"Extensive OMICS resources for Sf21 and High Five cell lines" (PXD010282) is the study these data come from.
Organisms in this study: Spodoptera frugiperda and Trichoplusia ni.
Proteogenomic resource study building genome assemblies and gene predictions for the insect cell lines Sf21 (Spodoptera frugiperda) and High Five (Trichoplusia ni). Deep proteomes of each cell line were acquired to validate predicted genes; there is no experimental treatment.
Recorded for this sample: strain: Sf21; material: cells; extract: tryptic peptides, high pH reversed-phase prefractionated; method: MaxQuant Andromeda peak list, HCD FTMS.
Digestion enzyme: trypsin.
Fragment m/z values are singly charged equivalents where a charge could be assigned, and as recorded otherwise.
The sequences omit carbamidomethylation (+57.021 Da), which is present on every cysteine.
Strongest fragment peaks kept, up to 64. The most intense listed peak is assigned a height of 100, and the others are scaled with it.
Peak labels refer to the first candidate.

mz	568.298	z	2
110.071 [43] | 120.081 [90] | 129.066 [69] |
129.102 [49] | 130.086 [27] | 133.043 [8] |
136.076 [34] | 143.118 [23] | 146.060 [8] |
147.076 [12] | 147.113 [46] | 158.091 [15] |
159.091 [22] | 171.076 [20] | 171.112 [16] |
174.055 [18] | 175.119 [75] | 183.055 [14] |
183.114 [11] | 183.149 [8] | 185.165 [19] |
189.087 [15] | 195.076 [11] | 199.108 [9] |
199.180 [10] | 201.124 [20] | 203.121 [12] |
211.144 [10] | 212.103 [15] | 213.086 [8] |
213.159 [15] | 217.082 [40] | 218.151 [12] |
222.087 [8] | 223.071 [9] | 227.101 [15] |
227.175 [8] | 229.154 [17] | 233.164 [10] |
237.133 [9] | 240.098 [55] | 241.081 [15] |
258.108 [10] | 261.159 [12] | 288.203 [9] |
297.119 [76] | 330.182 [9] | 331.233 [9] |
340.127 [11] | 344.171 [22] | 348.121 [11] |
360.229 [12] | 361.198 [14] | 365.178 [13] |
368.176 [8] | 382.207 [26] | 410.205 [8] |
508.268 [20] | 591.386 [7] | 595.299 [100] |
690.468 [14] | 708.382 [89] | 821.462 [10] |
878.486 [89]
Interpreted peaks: F immonium = 120.081 | internal GL-CO = 143.118 | y1-NH3 = 158.091 | W immonium = 159.091 | internal GL = 171.112 | y1 = 175.119 | internal LS-H2O = 183.114 | internal LL-CO = 199.180 | internal LS = 201.124 | internal LL = 227.175 | b2-H2O = 240.098 | b2-NH3 = 241.081 | b2 = 258.108 | b3-H2O = 297.119 | y2-NH3 = 344.171 | y2 = 361.198 | b4-H2O = 410.205 | y3 = 508.268 | y4 = 595.299 | y5 = 708.382 | y6 = 821.462 | y7 = 878.486
Likeliest peptide: EQGLLSFWR (prob. 99%)
Modified residues: none
Chemical formula: C53H78N14O14
Monoisotopic mass: 1134.5822 Da
Matched intensity: 52%